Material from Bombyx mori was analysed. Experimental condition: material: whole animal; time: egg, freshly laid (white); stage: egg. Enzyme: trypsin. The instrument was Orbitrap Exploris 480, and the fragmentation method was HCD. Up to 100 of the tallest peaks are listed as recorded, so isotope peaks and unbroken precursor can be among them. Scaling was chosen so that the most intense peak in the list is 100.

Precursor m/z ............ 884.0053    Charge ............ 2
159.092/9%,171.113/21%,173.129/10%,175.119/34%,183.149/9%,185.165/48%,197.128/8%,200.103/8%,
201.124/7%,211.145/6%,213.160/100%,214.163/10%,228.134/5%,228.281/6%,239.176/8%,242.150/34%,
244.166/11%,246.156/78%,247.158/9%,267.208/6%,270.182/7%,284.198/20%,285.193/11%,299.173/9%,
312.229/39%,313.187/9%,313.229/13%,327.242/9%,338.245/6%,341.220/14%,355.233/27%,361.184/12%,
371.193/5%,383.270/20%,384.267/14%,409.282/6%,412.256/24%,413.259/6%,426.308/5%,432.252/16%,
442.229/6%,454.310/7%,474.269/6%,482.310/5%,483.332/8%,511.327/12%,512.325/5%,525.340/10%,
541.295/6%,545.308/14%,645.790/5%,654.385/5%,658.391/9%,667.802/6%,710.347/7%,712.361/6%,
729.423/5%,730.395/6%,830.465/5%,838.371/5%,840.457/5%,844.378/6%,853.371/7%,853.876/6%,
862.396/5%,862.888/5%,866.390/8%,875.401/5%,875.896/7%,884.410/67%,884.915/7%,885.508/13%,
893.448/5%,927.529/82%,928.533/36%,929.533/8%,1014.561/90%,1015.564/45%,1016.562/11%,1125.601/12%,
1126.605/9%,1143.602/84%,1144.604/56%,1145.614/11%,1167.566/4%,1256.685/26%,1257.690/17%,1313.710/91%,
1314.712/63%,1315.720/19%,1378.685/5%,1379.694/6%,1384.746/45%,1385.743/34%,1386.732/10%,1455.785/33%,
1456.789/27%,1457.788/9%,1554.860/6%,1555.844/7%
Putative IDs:
- VLVAAGLESPTALALDAR, probability 99%
Precursor error: +1.3 ppm
Matched intensity: 74%
Order taken from the database: V1-L2, P10-T11
Labelled peaks:
| m/z | ion |
|---|---|
| 175.12 | y1+ |
| 246.16 | y2+ |
| 361.18 | y3+ |
| 474.27 | y4+ |
| 545.31 | y5+ |
| 658.39 | y6+ |
| 729.42 | y7+ |
| 927.53 | y9+ |
| 1014.56 | y10+ |
| 1143.60 | y11+ |
| 1256.69 | y12+ |
| 1313.71 | y13+ |
| 1384.75 | y14+ |
| 1455.79 | y15+ |
| 1554.86 | y16+ |
| 213.16 | b2+ |
| 312.23 | b3+ |
| 383.27 | b4+ |
| 511.33 | b6+ |
| 1125.60 | y11-H2O+ |
| 185.17 | a2+ |
| 483.33 | a6+ |
| 171.11 | int VA |
| 200.10 | int AAG |
| 242.15 | int VAA |
| 284.20 | int LVA |
| 299.17 | int VAAG |
| 313.19 | int AAGL |
| 355.23 | int LVAA |
| 371.19 | int AGLE |
| 214.16 | b2+ isotope |
| 247.16 | y2+ isotope |
| 313.23 | b3+ isotope |
| 928.53 | y9+ isotope |
| 929.53 | y9+ 2nd isotope |
| 1015.56 | y10+ isotope |
| 1016.56 | y10+ 2nd isotope |
| 1126.61 | y11-H2O+ isotope |
| 1144.60 | y11+ isotope |
| 1145.61 | y11+ 2nd isotope |
| 1257.69 | y12+ isotope |
| 1314.71 | y13+ isotope |
| 1315.72 | y13+ 2nd isotope |
| 1385.74 | y14+ isotope |
| 1456.79 | y15+ isotope |
| 1457.79 | y15+ 2nd isotope |